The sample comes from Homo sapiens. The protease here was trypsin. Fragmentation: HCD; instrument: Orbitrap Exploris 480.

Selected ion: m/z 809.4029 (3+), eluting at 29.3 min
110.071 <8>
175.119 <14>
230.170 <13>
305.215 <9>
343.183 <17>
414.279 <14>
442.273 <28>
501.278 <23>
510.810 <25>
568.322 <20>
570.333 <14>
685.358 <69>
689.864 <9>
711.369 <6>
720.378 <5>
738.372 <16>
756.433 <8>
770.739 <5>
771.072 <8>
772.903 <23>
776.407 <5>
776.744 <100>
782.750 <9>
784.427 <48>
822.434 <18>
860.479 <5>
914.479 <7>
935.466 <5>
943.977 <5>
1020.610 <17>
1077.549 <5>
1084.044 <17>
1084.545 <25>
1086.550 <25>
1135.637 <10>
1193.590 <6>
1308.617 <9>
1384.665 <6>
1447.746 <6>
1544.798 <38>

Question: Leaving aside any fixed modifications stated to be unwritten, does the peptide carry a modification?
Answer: Yes, it is modified: a TMTpro tag on the N-terminus, phosphorylation on S6 and a TMTpro tag on K11.

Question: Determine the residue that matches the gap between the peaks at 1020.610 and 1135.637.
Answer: The spacing comes out at 115.027. That corresponds to aspartate (D), residue mass 115.027.

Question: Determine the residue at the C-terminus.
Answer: R, that is, arginine.

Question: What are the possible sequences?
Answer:
- (+304.21)-HQDVPS(+79.97)QDDSK(+304.21)PTQR (secure)

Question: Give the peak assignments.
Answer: [(110.071, "H immonium"), (175.119, "y1"), (305.215, "intact tag"), (343.183, "b3^2"), (414.279, "a1"), (442.273, "b1"), (501.278, "y4"), (510.810, "y6^2"), (568.322, "y7^2"), (570.333, "b2"), (685.358, "b3"), (689.864, "y9^2"), (756.433, "a4"), (772.903, "y11-H3PO4^2"), (776.744, "parent-H3PO4^3"), (784.427, "b4"), (822.434, "y12-H3PO4^2"), (914.479, "b11-H3PO4^2"), (943.977, "y14-H3PO4^2"), (1020.610, "y6"), (1077.549, "b14-H3PO4^2"), (1135.637, "y7"), (1193.590, "b8-H3PO4"), (1308.617, "b9-H3PO4"), (1447.746, "y10-H3PO4"), (1544.798, "y11-H3PO4")]

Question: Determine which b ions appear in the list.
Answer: b1, b2, b3 and b4.

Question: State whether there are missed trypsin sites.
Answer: Zero.